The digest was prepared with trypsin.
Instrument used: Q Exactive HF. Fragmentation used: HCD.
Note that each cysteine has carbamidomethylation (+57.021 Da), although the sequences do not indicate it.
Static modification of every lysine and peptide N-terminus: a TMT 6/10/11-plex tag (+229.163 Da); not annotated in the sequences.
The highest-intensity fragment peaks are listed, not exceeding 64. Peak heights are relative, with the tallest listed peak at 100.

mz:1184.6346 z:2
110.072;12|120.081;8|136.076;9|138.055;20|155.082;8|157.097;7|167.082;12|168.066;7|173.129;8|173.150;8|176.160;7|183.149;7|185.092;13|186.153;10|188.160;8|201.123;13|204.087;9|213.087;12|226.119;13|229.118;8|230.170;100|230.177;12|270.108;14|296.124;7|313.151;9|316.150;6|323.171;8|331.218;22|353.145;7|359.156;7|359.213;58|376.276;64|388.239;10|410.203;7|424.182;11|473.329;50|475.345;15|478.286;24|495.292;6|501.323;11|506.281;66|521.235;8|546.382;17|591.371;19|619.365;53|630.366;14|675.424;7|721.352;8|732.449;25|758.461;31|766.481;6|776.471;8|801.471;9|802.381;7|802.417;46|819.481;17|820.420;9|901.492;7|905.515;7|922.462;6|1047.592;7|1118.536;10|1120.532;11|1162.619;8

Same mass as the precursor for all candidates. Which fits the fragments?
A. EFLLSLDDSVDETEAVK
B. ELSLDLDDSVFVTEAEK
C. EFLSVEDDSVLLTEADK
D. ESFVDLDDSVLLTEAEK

A

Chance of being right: 99%
Peak labels: 230.170 whole tag | 506.281 b2 | 376.276 y1 | 359.213 b1 | 619.365 b3 | 758.461 y5-H2O | 732.449 b4 | 478.286 a2 | 331.218 a1 | 591.371 a3 | 546.382 y3 | 819.481 b5 | 475.345 y2 | 201.123 int LS | 801.471 b5-H2O | 173.129 int LS-CO | 776.471 y5 | 120.081 imm. F | 229.118 int LD | 1162.619 b8 | 1047.592 b7 | 675.424 y4 | 905.515 y6 | 316.150 int SLD